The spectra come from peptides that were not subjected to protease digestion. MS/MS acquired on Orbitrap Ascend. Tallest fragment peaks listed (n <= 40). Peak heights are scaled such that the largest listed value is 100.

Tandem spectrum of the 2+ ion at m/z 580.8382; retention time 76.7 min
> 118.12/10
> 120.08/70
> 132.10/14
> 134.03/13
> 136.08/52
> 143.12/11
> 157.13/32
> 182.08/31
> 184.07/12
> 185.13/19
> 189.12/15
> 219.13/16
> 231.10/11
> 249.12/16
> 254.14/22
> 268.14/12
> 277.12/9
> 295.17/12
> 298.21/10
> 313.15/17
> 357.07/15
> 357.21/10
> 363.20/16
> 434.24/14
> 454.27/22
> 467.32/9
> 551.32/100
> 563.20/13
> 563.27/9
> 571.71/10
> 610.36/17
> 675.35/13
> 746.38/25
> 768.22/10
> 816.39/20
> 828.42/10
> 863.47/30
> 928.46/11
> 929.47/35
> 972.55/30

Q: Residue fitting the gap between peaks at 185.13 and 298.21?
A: The separation is 113.08, consistent with leucine or isoleucine (L/I) at residue mass 113.08.

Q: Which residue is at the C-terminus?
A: That is valine (V).

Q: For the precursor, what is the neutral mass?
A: By the relation M = (m/z − 1.00728) × 2, M is 1159.662 Da.

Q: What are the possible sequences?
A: ALLPSQPPPAAV 0.99

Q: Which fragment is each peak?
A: [(157.13, "a2"), (185.13, "b2"), (189.12, "y2"), (298.21, "b3"), (313.15, "internal-PSQ"), (357.21, "y4"), (363.20, "internal-PPPA"), (434.24, "internal-PPPAA"), (454.27, "y5"), (551.32, "y6"), (610.36, "b6"), (863.47, "y9"), (972.55, "b10")]

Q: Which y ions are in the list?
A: y2, y4, y5, y6 and y9.

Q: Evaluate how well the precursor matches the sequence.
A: We calculate m/z 580.8373, so the error is +1.5 ppm.

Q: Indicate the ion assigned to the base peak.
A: At m/z 551.32 the ion is y6, which denotes the last 6 residues (PPPAAV), charge 1+.